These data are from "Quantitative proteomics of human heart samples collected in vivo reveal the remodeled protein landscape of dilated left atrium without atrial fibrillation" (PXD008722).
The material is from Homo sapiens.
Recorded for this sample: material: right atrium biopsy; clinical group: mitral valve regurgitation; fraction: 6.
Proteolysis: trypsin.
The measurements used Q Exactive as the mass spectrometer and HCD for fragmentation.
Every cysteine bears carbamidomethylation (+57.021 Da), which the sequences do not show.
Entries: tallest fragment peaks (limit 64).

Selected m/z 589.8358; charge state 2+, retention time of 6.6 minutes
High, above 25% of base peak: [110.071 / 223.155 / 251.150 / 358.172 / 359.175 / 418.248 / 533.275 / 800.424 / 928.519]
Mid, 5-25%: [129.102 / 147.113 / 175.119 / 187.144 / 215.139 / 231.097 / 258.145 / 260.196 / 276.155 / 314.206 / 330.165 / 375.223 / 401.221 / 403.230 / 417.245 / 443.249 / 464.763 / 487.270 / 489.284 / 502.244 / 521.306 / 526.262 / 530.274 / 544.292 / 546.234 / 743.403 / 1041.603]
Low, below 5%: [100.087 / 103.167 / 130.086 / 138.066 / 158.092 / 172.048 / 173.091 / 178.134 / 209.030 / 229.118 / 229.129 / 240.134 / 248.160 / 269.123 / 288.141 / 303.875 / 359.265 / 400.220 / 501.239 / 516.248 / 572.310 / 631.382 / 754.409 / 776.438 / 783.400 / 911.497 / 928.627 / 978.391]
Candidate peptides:
  HIKGPKDVER | confident, 99%
Modifications: none | Molecular formula: C51H87N17O15 | Calculated monoisotopic mass: 1177.6568 Da | Cleavages seen: 6 of 9 | From protein: Translational activator of cytochrome c oxidase 1 (TACO1, Q9BSH4) | Position in protein: 68-77 | Protein's organism: Homo sapiens | Order not shown by the fragments: P5-D7, V8-E9
Annotated peaks:
110.071	imm H
158.092	y_1-NH3
175.119	y_1
223.155	a_2
229.118	VE internal
251.150	b_2
403.230	y_3
464.763	y_8^2
521.306	y_9^2
743.403	y_6
776.438	b_7
783.400	y_7-NH3
800.424	y_7
911.497	y_8-NH3
928.519	y_8
1041.603	y_9